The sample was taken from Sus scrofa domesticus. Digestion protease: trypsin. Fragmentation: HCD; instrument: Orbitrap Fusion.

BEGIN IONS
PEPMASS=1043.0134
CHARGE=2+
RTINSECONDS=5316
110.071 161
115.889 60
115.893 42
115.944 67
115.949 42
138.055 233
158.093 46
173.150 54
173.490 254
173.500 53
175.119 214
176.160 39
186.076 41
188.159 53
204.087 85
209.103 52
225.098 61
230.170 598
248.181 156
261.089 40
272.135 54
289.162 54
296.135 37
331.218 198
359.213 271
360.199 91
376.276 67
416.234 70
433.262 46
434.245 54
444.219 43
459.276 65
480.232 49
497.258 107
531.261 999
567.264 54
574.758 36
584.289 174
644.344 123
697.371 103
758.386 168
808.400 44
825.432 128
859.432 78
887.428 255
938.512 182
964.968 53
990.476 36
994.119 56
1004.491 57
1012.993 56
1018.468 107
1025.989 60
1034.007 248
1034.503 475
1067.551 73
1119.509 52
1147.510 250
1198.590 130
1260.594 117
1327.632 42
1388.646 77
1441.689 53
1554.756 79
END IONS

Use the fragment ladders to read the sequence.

The precursor is at m/z 1043.0134, its charge is 2+, and its neutral mass is 2084.012 Da.

y series (read from the C-terminus; start 19.018, water plus a proton):
y1 175.119: +156.101 = R
y2 289.162: +114.043 = N
y3 360.199: +71.037 = A
y4 497.258: +137.059 = H
y5 584.289: +87.031 = S
y6 697.371: +113.082 = L/I
y7 825.432: +128.061 = Q
y8 938.512: +113.080 = L/I
y9 1067.551: +129.039 = E
y10 1198.590: +131.039 = M
y11 1327.632: +129.042 = E
y12 1441.689: +114.057 = N
y13 1554.756: +113.067 = L/I
From: last y ion; to: whole peptide (MH+); difference: 530.26 = possibly D + W, after taking off the terminal +229.16 (order not shown)

b ladder, read from the N-terminal end, beginning with a proton (1.007):
b1 359.213: +358.206 = E with the terminal +229.16
b2 416.234: +57.021 = G
b3 531.261: +115.027 = D
b4 644.344: +113.083 = L/I
b5 758.386: +114.042 = N
b6 887.428: +129.042 = E
b7 1018.468: +131.040 = M
b8 1147.510: +129.042 = E
b9 1260.594: +113.084 = L/I
b10 1388.646: +128.052 = Q

Record: peptide [+229.1629]-EGDLNEMEIQLSHANR, matched; mass 2084.016 Da, calculated. The mass differences alone cannot distinguish L from I.

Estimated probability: 99%
Peak annotations: y1 at 175.119; y2 at 289.162; y3 at 360.199; y4 at 497.258; y5 at 584.289; y6 at 697.371; y7 at 825.432; y8 at 938.512; y9 at 1067.551; y10 at 1198.590; y11 at 1327.632; y12 at 1441.689; y13 at 1554.756; b1 at 359.213; b2 at 416.234; b3 at 531.261; b4 at 644.344; b5 at 758.386; b6 at 887.428; b7 at 1018.468; b8 at 1147.510; b9 at 1260.594; b10 at 1388.646; y1-NH3 at 158.093; y2-NH3 at 272.135; y4-NH3 at 480.232; y5-NH3 at 567.264; y7-NH3 at 808.400; a1 at 331.218; a6 at 859.432; a7 at 990.476; a8 at 1119.509; precursor-H2O++ at 1034.007; precursor-NH3++ at 1034.503; int(HA) at 209.103; int(SH) at 225.098; int(EM) at 261.089; int(SHA) at 296.135; immonium H at 110.071; cleaved tag at 230.170